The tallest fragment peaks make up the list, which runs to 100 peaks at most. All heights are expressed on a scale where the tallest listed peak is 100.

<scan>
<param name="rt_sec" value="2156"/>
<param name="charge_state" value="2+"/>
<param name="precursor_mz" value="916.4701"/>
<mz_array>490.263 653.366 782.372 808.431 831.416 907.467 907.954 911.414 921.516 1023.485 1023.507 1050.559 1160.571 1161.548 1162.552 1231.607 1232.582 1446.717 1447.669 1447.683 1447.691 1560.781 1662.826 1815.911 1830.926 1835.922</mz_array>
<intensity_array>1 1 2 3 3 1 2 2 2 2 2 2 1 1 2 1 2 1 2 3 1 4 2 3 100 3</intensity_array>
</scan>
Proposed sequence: GITINTAHIEYETVN(+0.98)R
P(correct): 0.95
Precursor mass error: +7.9 ppm
Intensity explained: 21%
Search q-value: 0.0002
Protein: Elongation factor Tu (tuf, A0A3M7TJ53)
Taxon: Chryseobacterium nematophagum
Observed mass: 1830.926 Da
Residues whose order the peaks leave open: G1-I2, N5-T6, Y11-E12, T13-R16
Annotation:
| m/z | ion |
|---|---|
| 490.263 | y4 |
| 782.372 | y6 +YE |
| 911.414 | y7 +E |
| 1161.548 | y9 +HI |
| 1232.582 | y10 +A |
| 1447.683 | y12 +NT |
| 1560.781 | y13 +I |
| 831.416 | y14++ +T |
| 808.431 | b8 |
| 921.516 | b9 +I |
| 1050.559 | b10 +E |
| 653.366 | b7-H2O |
| 907.467 | precursor-H2O++ |
| 907.954 | precursor-NH3++ |
| 1162.552 | y9 13C |

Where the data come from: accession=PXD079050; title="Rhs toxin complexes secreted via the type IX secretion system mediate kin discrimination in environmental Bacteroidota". The analysed material came from Chryseobacterium nematophagum. Sample conditions: material: culture supernatant (secreted proteins); time: overnight culture; extract: TCA precipitation. The protease here was trypsin. MS/MS acquired on timsTOF HT.